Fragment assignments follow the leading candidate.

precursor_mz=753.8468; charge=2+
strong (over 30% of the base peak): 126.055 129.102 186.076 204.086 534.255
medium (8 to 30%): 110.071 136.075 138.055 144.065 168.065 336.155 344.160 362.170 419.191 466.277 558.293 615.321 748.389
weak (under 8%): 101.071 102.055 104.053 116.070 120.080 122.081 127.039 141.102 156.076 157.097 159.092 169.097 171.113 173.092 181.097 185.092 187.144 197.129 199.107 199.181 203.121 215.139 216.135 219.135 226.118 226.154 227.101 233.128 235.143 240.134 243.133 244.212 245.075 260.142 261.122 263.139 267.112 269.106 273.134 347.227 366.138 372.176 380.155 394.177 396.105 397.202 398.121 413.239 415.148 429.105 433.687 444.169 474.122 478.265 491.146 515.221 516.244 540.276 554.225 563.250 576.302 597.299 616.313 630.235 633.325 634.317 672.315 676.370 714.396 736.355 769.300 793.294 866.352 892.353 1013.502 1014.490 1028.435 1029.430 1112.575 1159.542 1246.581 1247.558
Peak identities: y(2) +SL 219.135, y(3) +K 347.227, y(4) +M 478.265, y(5) +H 615.321, y(6) +V 714.396, y(11) 1159.542, y(12) +S 1246.581, y(13)++ +P 672.315, b(2) +YP 261.122, b(8) 793.294, b(9) +V 892.353, b(10) +H 1029.430, b(10)++ 515.221, a(2) 233.128, imm. M 104.053, imm. H 110.071, imm. Y 136.075
Likeliest peptide: YPSGSDADVHMKSL (confidence 0.90)
Modifications: none; Chemical formula: C64H99N17O23S; Precursor mass error: -2.0 ppm; Cleavages seen: 8 of 13; Neutral mass: 1505.679 Da; Residues whose order the peaks leave open: G4-D8, S13-L14

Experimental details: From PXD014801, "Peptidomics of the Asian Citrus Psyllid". The sample analysed here came from Diaphorina citri. A protease was not used on the sample before the peptides were measured. Data were collected on Orbitrap Fusion Lumos.